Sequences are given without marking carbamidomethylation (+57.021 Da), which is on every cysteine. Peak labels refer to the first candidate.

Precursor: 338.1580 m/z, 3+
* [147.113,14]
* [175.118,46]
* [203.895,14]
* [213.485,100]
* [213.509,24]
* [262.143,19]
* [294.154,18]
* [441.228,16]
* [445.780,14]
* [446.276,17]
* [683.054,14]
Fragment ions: 175.118 (y1), 294.154 (b3), 441.228 (y3)
Possible identities:
- HGVYDHER | 90%
Calculated mass: 1011.4522 Da; Mass error: -0.1 ppm; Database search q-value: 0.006; Source protein: Dihydroneopterin aldolase (folB, P9WNC5); Protein positions: 16-23; Species: Mycobacterium tuberculosis; Order taken from the database: H1-V3, Y4-D5, H6-E7

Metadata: Species of origin: Mycobacterium tuberculosis. Sample details: material: cells; medium: Middlebrook 7H9 with OADC; extract: whole-cell lysate, in-gel trypsin digest. The proteins underwent trypsin digestion. Data were collected on Q Exactive.